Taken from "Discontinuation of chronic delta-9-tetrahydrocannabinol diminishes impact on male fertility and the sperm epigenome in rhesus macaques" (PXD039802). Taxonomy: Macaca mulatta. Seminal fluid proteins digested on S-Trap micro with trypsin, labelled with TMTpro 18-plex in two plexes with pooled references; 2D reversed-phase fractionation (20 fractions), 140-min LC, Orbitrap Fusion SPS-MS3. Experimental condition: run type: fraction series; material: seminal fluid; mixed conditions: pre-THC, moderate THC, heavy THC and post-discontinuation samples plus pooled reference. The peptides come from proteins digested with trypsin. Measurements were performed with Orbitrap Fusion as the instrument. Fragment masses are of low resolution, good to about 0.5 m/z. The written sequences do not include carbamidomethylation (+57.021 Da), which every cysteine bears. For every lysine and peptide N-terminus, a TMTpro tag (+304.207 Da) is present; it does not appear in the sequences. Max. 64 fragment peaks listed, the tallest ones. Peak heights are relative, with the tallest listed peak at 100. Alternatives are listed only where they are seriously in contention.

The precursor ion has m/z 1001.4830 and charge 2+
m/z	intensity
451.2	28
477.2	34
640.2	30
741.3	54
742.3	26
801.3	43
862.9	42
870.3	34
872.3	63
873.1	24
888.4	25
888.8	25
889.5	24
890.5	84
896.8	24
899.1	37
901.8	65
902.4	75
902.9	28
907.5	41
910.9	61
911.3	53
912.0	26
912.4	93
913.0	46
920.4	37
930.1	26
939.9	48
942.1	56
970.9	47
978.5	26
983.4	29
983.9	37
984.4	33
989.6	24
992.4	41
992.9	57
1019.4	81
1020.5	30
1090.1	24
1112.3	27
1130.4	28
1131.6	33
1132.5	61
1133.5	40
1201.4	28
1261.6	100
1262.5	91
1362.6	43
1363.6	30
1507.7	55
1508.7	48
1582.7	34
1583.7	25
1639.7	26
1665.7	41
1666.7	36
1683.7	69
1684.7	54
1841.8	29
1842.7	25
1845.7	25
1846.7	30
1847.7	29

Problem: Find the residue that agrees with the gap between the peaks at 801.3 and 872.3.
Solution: Subtraction gives 71.0, which matches the residue mass of alanine (A) (71.0).

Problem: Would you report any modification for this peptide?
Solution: None.

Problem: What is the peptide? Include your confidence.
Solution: GEYFAFLETYGTHY
Reliability: firm

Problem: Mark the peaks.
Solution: 1261.6 b8; 1262.5 b8+i; 1019.4 b6; 1683.7 b12; 872.3 b5; 910.9 b13^2; 1132.5 b7; 1507.7 b10-18; 1684.7 b12+i; 741.3 y6; 1508.7 b10-18+i; 801.3 b4; 1362.6 b9; 992.4 parent-18^2; 1665.7 b12-18; 1133.5 b7+i; 1666.7 b12-18+i; 1582.7 b11; 477.2 y4; 870.3 y7; 1363.6 b9+i; 640.2 y5; 1020.5 b6+i; 983.4 y8; 1130.4 y9; 1201.4 y10; 742.3 y6+i; 1583.7 b11+i

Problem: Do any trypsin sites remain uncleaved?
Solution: The peptide contains none.

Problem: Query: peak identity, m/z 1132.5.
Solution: You are looking at b7 at m/z 1132.5, which corresponds to the first 7 residues (GEYFAFL), charge 1+.

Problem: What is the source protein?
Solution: Complement component C9 (C9, F7GRY2), residues 335 to 348.

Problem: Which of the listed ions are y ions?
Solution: y4, y5, y6, y7, y8, y9 and y10.